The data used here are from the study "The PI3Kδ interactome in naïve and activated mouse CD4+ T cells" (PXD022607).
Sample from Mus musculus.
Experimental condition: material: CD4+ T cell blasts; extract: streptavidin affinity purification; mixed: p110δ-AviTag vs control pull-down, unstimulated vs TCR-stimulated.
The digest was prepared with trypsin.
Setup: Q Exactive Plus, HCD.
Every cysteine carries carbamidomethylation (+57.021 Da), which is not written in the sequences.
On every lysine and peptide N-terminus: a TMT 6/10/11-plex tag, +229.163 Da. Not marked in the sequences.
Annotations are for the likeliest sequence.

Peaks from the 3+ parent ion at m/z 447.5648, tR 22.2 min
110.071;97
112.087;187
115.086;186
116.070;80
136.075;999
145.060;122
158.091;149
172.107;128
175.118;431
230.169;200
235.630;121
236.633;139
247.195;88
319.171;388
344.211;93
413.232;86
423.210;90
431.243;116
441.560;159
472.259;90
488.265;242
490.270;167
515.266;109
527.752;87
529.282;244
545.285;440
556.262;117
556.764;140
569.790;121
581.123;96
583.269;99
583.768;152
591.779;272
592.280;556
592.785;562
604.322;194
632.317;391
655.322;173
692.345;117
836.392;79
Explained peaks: y1 +R = 175.118, y3 +GS = 319.171, y11²⁺ = 527.752, b2 +GG = 344.211, b3 +S = 431.243, b4 +G = 488.265, b5 +G = 545.285, b6 +S = 632.317, y1-NH3 = 158.091, y4-NH3 = 472.259, y4-NH3²⁺ = 236.633, y5-NH3 = 529.282, y6-NH3 = 692.345, y8-NH3 = 836.392, b3-H2O = 413.232, a6 = 604.322, precursor-H2O³⁺ = 441.560, internal GS = 145.060, imm. R-NH3 = 112.087, imm. Y = 136.075, cleaved tag = 230.169
First choice: GGSGGSYGR(me)GSR - 0.90
Modifications: methylation on R9
Molecular formula: C51[13C]4H90N19[15N]O19
Calculated mass: 1339.6796 Da
Mass error: -5.2 ppm
Intensity explained: 60%